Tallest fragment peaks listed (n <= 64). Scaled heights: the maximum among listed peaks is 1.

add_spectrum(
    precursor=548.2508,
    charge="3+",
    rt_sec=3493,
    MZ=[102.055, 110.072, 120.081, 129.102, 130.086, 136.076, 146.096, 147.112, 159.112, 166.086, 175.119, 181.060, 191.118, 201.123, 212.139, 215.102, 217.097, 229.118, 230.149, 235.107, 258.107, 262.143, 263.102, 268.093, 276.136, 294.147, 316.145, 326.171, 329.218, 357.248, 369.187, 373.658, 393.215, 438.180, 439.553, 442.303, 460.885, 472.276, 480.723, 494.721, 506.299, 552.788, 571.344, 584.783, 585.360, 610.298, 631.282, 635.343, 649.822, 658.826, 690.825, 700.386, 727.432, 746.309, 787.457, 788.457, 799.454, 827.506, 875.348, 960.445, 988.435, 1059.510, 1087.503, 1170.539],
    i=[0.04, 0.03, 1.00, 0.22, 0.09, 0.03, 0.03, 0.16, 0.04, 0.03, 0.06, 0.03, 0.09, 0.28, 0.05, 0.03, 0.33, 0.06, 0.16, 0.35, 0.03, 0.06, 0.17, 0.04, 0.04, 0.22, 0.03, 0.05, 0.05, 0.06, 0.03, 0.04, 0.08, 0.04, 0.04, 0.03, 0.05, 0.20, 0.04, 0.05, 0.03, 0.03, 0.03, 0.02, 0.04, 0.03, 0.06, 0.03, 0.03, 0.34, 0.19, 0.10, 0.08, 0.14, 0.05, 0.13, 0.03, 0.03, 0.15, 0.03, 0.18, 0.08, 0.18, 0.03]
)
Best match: FDPDRFDDELVM[+15.9949]K (confidence 0.99)
Modifications: oxidation on M12
Molecular formula: C72H107N17O25S
Monoisotopic mass: 1641.7345 Da
Precursor mass error: -2.4 ppm
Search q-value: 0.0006
Species: Homo sapiens
Measured neutral mass: 1641.731 Da
Order taken from the database: F1-D2, P3-D4, F6-D8
Matched peaks:
* 120.081 = immonium F
* 235.107 = a(2)
* 658.826 = y(11)-CH4SO(2+)
* 129.102 = y(1)-H2O
* 294.147 = y(2)
* 690.825 = y(11)(2+)
* 263.102 = b(2)
* 230.149 = y(2)-CH4SO
* 147.112 = y(1)
* 746.309 = PDRFDD internal
* 130.086 = y(1)-NH3
* 393.215 = y(3)
* 631.282 = b(5)
* 460.885 = y(11)(3+)
* 329.218 = y(3)-CH4SO
* 276.136 = y(2)-H2O
* 102.055 = immonium E
* 442.303 = y(4)-CH4SO
* 316.145 = b(5)(2+)
* 506.299 = y(4)
* 635.343 = y(5)
* 369.187 = PDR internal
* 552.788 = y(9)-CH4SO(2+)
* 571.344 = y(5)-CH4SO
* 584.783 = y(9)(2+)

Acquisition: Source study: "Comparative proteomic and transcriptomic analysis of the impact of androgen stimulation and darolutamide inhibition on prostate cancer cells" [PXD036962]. Species sampled: Homo sapiens. Androgen-sensitive VCaP prostate cancer cells were stimulated with the synthetic androgen R1881 and treated with the AR antagonist darolutamide, and profiled by label-free proteomics at two time points. The study compares protein responses with transcript responses to androgen stimulation and AR inhibition. VCaP cells lysed in 5% SDS, trypsin digestion (S-trap), high-pH reverse phase fractionation into 6 fractions, 2 h nanoLC-MS/MS on Q Exactive Plus, label-free quantification with MaxQuant. Experimental condition: strain: VCaP; material: prostate cancer cell line. Digestion protease: trypsin. The mass spectrometer used was Q Exactive Plus, with HCD as the fragmentation method.